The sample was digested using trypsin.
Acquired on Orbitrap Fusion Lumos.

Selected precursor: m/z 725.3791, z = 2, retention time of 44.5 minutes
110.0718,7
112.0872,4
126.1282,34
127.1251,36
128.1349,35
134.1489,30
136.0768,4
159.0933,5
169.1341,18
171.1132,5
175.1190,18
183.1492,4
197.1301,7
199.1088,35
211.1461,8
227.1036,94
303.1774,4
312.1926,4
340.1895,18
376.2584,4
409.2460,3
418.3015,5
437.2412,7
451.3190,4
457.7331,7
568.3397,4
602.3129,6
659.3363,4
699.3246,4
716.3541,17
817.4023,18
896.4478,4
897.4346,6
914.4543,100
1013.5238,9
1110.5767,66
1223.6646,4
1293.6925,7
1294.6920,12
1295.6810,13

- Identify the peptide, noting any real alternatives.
  PELPVPTGGPMAGAR
Confidence: firm, 99%

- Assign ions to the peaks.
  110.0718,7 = unassigned
112.0872,4 = R-NH3 immonium
126.1282,34 = unassigned
127.1251,36 = unassigned
128.1349,35 = unassigned
134.1489,30 = unassigned
136.0768,4 = unassigned
159.0933,5 = unassigned
169.1341,18 = internal PV-CO
171.1132,5 = unassigned
175.1190,18 = y1
183.1492,4 = internal LP-CO
197.1301,7 = internal PV
199.1088,35 = a2
211.1461,8 = internal LP
227.1036,94 = b2
303.1774,4 = y3
312.1926,4 = a3
340.1895,18 = b3
376.2584,4 = unassigned
409.2460,3 = a4
418.3015,5 = unassigned
437.2412,7 = b4
451.3190,4 = unassigned
457.7331,7 = y10++
568.3397,4 = unassigned
602.3129,6 = y6
659.3363,4 = y7
699.3246,4 = y8-NH3
716.3541,17 = y8
817.4023,18 = y9
896.4478,4 = y10-H2O
897.4346,6 = y10-NH3
914.4543,100 = y10
1013.5238,9 = y11
1110.5767,66 = y12
1223.6646,4 = y13
1293.6925,7 = unassigned
1294.6920,12 = unassigned
1295.6810,13 = unassigned

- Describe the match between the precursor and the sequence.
  The expected m/z is 725.3796, making the error -0.6 ppm.